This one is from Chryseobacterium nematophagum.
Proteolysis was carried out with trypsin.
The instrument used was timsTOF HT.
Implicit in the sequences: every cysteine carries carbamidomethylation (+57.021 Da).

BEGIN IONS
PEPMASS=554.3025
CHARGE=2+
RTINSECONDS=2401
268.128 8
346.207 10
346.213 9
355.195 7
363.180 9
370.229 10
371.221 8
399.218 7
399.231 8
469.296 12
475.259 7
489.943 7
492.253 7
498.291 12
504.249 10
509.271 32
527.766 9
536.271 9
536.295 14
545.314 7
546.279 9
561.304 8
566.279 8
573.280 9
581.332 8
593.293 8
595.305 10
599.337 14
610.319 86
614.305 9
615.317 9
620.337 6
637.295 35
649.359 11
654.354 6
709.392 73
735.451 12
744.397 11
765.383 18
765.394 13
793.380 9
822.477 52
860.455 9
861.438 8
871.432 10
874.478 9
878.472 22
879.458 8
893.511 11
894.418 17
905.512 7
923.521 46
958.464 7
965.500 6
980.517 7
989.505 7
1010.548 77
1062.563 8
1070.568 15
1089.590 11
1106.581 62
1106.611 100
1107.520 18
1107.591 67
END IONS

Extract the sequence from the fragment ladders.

For the precursor at m/z 554.3025 in charge state 2+, the neutral mass is 1106.590 Da.

From the C-terminus, the y series, with water plus one proton (19.018) as its origin:
y 346.207: +327.189 = a gap of unknown composition
y 509.271: +163.064 = Y
y 610.319: +101.048 = T
y 709.392: +99.073 = V
y 822.477: +113.085 = L/I
y 923.521: +101.044 = T
y 1010.548: +87.027 = S
Going from the last y ion to the whole peptide (MH+): 97.05 = P

From a start of one proton (1.007), the b ions read from the N-terminal end:
b 399.218: +398.211 = a gap of unknown composition
b 498.291: +99.073 = V
b 599.337: +101.046 = T

These singly charged ions give only part of the sequence: PSTLVTY[gap 327.189]. L stands for leucine or isoleucine, which have the same mass.

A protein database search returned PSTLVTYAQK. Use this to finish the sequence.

The gap of 327.189 is AQK, calculated 327.191.
Total: 1106.597 Da calculated, 1106.590 Da from the precursor.

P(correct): 0.99
Annotated peaks:
346.21 → y(3)
509.27 → y(4)
610.32 → y(5)
709.39 → y(6)
355.20 → y(6) 2+
822.48 → y(7)
923.52 → y(8)
1010.55 → y(9)
399.22 → b(4)
498.29 → b(5)
599.34 → b(6)
492.25 → y(4)-NH3
593.29 → y(5)-NH3
905.51 → y(8)-H2O
268.13 → b(3)-H2O
581.33 → b(6)-H2O
744.40 → b(7)-H2O